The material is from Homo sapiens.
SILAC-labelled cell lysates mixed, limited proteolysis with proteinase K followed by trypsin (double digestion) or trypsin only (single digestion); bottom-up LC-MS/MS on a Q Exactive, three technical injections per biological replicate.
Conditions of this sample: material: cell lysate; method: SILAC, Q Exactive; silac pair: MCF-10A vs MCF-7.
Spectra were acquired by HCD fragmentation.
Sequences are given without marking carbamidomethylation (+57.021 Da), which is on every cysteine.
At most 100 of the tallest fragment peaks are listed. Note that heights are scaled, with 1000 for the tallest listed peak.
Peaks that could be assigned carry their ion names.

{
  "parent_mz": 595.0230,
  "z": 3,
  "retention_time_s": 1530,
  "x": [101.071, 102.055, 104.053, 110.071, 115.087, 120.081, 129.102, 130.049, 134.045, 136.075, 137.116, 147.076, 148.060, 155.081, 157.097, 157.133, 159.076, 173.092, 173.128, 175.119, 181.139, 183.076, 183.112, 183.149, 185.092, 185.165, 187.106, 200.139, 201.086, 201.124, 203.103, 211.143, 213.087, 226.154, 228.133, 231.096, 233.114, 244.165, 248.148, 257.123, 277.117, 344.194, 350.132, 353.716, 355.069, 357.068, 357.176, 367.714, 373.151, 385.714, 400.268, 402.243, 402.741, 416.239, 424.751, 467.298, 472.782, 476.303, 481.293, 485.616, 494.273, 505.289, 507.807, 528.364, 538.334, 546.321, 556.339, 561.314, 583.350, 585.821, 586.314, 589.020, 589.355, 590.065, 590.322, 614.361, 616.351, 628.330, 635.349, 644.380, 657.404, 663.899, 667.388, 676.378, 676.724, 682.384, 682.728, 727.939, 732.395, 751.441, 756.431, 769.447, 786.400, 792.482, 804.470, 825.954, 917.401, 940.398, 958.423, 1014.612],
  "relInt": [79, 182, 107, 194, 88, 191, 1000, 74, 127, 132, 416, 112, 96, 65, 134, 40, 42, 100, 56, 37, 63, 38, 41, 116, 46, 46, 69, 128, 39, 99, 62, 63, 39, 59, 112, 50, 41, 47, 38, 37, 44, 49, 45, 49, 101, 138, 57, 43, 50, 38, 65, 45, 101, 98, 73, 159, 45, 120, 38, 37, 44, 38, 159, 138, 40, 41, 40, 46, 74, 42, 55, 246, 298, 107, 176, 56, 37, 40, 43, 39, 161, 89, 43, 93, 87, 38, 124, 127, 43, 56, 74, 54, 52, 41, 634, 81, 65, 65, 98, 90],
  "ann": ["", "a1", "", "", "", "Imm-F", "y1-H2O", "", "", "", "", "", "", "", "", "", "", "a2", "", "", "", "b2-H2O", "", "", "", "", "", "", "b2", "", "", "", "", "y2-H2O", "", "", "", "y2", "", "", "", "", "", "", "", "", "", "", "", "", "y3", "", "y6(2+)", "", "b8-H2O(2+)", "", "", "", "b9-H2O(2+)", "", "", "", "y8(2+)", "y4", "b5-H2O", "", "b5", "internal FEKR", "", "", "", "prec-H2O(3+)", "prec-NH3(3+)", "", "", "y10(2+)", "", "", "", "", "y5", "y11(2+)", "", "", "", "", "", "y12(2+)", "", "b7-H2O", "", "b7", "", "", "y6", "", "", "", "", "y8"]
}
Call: EAKKVVNPLFEKRPK
Estimated confidence: 99%
Chemical formula: C82H139N23O21 | Calculated monoisotopic mass: 1782.0516 Da | Matched intensity: 43% | Bonds covered: 10 of 14 | Protein: Large ribosomal subunit protein eL8 (RPL7A, P62424) | Protein's organism: Homo sapiens | Stretches of unproven order: E1-A2, V6-N7, P8-L9, P14-K15